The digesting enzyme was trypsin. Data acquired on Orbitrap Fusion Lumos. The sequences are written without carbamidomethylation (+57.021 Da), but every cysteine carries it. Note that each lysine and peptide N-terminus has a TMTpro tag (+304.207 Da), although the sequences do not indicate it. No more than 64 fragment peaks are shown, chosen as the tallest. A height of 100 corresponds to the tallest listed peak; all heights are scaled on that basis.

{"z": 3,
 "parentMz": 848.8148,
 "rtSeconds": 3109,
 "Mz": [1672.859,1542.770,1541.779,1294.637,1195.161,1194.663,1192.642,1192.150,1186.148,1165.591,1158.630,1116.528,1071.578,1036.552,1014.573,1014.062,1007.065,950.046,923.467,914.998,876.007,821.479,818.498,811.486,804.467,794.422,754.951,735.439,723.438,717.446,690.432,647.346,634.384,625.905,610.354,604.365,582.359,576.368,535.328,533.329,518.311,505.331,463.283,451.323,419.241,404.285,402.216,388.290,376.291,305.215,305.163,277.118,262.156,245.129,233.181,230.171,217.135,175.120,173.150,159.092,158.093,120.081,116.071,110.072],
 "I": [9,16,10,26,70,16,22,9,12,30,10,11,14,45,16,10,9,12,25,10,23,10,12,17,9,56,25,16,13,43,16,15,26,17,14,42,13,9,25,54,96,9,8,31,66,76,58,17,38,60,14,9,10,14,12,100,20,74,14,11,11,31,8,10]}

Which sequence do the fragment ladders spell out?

Precursor m/z = 848.8148, charge = 3+, neutral mass = 2543.423 Da.

y ladder (C-terminus first), start = water + proton (19.018):
y1 175.120: +156.102 = R
y3 419.241: +244.121 = a gap (could be F + P, or L/I + M, in either order)
y4 518.311: +99.070 = V
y6 794.422: +276.111 = a gap (could be E + F, in either order)
y7 923.467: +129.045 = E
y8 1036.552: +113.085 = L/I
y9 1165.591: +129.039 = E
y10 1294.637: +129.046 = E
Remaining mass between the last y ion and MH+: 1249.79 = a gap, not read here

In the b series, reading runs from the N-terminus and begins at a proton (1.007):
b1 404.285: +403.278 = V with the terminal +304.21
b2 533.329: +129.044 = E
b3 604.365: +71.036 = A
b4 717.446: +113.081 = L/I
b5 818.498: +101.052 = T

The complement of y 1294.637 lies 432.30 from b 818.498: K(+304.21)

The steps fix VEALTKEELE<gap 276.111>V<gap 244.121>R, where a mass stands for residues that they leave open. L stands for leucine or isoleucine, which have the same mass.

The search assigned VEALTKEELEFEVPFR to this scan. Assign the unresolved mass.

The gap of 276.111 is FE, calculated 276.111.
The gap of 244.121 is PF, calculated 244.121.
The whole peptide comes to 2543.413 Da, against 2543.423 measured.

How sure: almost certain
Labelled peaks: {"518.311": "y(4)", "404.285": "b(1)", "175.120": "y(1)", "419.241": "y(3)", "305.215": "whole tag", "402.216": "y(3)-NH3", "794.422": "y(6)", "533.329": "b(2)", "1036.552": "y(8)", "717.446": "b(4)", "604.365": "b(3)", "376.291": "a(1)", "120.081": "imm F", "1165.591": "y(9)", "1294.637": "y(10)", "923.467": "y(7)", "754.951": "b(8)++", "876.007": "b(10)++", "217.135": "internal-PF-CO", "625.905": "b(6)++", "811.486": "b(9)++", "690.432": "b(7)++", "245.129": "internal-PF", "305.163": "y(2)-NH3", "818.498": "b(5)", "158.093": "y(1)-NH3", "1014.062": "b(12)++", "576.368": "a(3)", "277.118": "internal-EF", "505.331": "a(2)"}